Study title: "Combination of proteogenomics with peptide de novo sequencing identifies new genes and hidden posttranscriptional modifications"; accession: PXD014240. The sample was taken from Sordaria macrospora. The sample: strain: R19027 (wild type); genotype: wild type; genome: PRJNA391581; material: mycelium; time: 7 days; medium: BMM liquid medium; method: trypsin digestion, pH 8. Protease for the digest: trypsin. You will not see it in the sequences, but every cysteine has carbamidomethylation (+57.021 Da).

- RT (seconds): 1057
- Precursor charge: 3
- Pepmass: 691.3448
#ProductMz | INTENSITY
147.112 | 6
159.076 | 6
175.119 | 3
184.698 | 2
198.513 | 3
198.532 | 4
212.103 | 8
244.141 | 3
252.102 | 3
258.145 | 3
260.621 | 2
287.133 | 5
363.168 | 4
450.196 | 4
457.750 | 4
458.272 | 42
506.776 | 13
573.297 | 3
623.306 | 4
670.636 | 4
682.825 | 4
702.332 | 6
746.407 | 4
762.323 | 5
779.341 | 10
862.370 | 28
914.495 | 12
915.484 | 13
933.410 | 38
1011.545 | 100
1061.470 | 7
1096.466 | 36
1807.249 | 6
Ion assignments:
- y1, 147.112
- y7, 746.407
- y9, 914.495
- y9^2, 457.750
- y10, 1011.545
- b7, 779.341
- b9, 933.410
- b11, 1061.470
- y2-H2O, 258.145
- b7-NH3, 762.323
- internal NP, 212.103
Possible peptides: {"EQHAAQNPGGAPPASQAAIEK": 0.90}
Matched intensity: 50%
Bond coverage: 6 of 20
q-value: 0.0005
Protein's organism: Sordaria macrospora
Likely co-fragmented peptide: SAQYACEDPSVR/2 at m/z 691.80, with b2 159.076, y1 175.119, b3 287.133, b4 450.196, y4 458.272, y5 573.297, y7 862.370, y9 1096.466